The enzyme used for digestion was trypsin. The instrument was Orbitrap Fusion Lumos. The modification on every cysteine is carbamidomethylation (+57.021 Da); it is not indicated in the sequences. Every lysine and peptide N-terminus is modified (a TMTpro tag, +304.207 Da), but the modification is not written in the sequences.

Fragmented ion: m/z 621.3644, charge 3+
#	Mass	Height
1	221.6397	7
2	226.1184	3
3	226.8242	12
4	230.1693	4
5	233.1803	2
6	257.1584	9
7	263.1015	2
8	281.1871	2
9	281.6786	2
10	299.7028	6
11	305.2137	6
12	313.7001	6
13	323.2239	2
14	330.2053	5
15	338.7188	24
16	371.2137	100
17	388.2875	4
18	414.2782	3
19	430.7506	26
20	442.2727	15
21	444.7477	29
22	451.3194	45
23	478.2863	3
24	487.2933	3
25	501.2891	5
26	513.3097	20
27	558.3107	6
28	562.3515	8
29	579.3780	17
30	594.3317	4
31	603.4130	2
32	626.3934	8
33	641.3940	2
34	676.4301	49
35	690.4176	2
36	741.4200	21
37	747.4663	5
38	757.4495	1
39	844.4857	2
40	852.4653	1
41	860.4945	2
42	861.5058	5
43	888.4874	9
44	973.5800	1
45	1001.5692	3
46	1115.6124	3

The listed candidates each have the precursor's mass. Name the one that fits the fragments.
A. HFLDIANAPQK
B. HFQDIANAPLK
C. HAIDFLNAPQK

C, namely HAIDFLNAPQK. Ion types: b and y; matched: 12 for A, 3 for B and 20 for C.

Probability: 0.99
Assigned peaks:
451.3194 y1
579.3780 y2
676.4301 y3
338.7188 y3^2
747.4663 y4
861.5058 y5
442.2727 b1
221.6397 b1^2
513.3097 b2
257.1584 b2^2
626.3934 b3
313.7001 b3^2
741.4200 b4
371.2137 b4^2
888.4874 b5
444.7477 b5^2
1001.5692 b6
501.2891 b6^2
1115.6124 b7
558.3107 b7^2
562.3515 y2-NH3
281.6786 y2-NH3^2
330.2053 y3-NH3^2
844.4857 y5-NH3
414.2782 a1
860.4945 a5
973.5800 a6
226.1184 internal PQ
263.1015 internal DF
305.2137 cleaved tag